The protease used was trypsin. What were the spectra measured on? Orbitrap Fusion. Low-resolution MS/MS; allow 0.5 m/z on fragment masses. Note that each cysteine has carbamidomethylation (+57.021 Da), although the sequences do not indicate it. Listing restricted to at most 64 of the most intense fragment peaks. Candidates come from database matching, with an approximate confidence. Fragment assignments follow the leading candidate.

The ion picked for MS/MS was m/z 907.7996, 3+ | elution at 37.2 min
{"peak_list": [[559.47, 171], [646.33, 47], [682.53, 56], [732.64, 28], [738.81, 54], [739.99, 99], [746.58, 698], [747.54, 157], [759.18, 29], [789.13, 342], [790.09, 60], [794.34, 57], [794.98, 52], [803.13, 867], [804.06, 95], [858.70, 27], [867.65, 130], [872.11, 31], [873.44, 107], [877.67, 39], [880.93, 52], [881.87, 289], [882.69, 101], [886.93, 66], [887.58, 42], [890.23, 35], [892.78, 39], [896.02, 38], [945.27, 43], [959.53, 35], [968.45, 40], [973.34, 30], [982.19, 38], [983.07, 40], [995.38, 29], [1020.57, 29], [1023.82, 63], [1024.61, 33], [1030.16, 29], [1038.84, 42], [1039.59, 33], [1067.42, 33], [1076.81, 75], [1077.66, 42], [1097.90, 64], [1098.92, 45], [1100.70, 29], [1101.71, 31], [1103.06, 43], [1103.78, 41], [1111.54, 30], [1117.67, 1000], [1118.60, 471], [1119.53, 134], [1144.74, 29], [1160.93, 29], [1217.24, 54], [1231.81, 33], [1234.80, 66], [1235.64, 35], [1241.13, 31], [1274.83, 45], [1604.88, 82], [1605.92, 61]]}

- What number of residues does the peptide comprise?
  A total of 23 residues.

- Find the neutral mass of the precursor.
  It is 2720.377 Da, since (m/z − 1.00728) × 3 gives that value.

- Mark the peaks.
  646.33	y5
873.44	y7
1020.57	y8
1117.67	y9
559.47	y9(2+)
983.07	y16(2+)
1234.80	b11
746.58	b13(2+)
1604.88	b14
803.13	b14(2+)
982.19	b17(2+)
1038.84	b18(2+)
1217.24	b21(2+)
1118.60	y9 iso1
1235.64	b11 iso1
1605.92	b14 iso1

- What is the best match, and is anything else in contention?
  LQEADLSHNLIQEIPFNLEDINR 98%

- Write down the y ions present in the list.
  y5, y7, y8, y9 and y16.

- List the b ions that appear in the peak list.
  b11, b13, b14, b17, b18 and b21.